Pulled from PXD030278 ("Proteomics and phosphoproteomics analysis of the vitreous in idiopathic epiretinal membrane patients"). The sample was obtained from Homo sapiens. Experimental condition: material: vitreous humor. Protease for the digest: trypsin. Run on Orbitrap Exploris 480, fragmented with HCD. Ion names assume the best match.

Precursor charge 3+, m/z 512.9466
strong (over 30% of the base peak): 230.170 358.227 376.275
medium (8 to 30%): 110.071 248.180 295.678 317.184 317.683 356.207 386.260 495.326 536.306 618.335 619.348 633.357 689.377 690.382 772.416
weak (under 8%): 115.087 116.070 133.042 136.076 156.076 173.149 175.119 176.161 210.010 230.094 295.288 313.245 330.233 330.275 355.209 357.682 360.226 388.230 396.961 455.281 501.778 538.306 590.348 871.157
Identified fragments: 133.042 immonium C(cam); 136.076 immonium Y; 230.170 intact tag; 317.184 y3++; 330.233 a1; 358.227 b1; 376.275 y1; 455.281 b2; 536.306 y2; 590.348 a3; 618.335 b3; 633.357 y3; 689.377 b4; 772.416 b5-H2O
Peptide matches:
- (+229.16)-QPYATNPC(+57.02)K(+229.16), 99%
Mods: a TMT 6/10/11-plex tag on the N-terminus, carbamidomethylation on C8 and a TMT 6/10/11-plex tag on K9 | Bonds covered: 7 of 8 | From protein: Low-density lipoprotein receptor-related protein 2 (LRP2, P98164) | Location: 656-664 | Taxon: Homo sapiens | Observed mass: 1535.818 Da